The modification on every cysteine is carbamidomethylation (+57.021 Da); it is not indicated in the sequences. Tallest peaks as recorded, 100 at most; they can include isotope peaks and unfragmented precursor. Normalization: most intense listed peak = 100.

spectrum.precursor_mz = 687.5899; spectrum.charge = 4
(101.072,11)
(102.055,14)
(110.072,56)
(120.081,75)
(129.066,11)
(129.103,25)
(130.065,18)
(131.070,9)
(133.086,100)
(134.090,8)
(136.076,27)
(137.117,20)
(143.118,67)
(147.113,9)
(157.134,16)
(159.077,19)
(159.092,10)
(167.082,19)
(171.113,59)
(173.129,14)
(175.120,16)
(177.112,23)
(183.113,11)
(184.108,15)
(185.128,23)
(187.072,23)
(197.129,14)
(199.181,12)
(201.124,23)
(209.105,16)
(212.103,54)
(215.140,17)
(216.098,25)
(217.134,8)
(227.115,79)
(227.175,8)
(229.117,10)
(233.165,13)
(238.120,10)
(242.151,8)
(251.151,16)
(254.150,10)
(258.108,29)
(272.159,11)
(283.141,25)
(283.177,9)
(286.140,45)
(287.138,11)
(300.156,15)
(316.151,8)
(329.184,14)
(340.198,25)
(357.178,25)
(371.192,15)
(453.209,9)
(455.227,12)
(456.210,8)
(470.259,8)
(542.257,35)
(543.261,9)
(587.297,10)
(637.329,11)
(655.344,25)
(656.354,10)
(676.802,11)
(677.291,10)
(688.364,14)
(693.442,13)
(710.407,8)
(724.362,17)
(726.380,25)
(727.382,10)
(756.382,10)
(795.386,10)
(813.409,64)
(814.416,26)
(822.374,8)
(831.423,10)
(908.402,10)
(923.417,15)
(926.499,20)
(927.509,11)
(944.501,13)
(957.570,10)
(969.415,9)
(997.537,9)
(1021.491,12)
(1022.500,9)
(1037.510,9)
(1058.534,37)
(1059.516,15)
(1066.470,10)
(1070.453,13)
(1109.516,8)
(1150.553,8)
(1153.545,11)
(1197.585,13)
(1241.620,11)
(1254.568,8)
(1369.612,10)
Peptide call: VADALTNAVAHVDDM[+15.9949]PNALSALSDLHA (prob. 99%)
Formula: C116H187N33O42S
Calculated monoisotopic mass: 2746.3232 Da
Error: +2.6 ppm
Neutral mass: 2746.330 Da
Residues whose order the peaks leave open: V1-A2, T6-A8, V9-A10, H11-N17, A18-L19, H26-A27
Fragment annotation: y2 at 227.115, y3 at 340.198, y4 at 455.227, y5 at 542.257, y6 at 655.344, y7 at 726.380, y8 at 813.409, y10 at 997.537, b2 at 171.113, b3 at 286.140, b4 at 357.178, b5 at 470.259, b8 at 756.382, b10 at 926.499, y2-H2O at 209.105, y6-H2O at 637.329, y8-H2O at 795.386, a2 at 143.118, a4 at 329.184, internal AVA at 242.151, internal ALS-H2O at 254.150, internal ADA at 258.108, internal ALS at 272.159, internal PNA at 283.141, internal DAL at 300.156, internal LSD at 316.151, internal ADAL at 371.192, internal SDLH at 453.209, Imm-H at 110.072, y5 M+1 at 543.261, y6 M+1 at 656.354, y7 M+1 at 727.382, y8 M+1 at 814.416, b10 M+1 at 927.509

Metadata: The sample was obtained from Homo sapiens. Conditions of this sample: material: breast tumour tissue (FFPE) spiked with super-SILAC mix. Tandem mass spectra were obtained by HCD.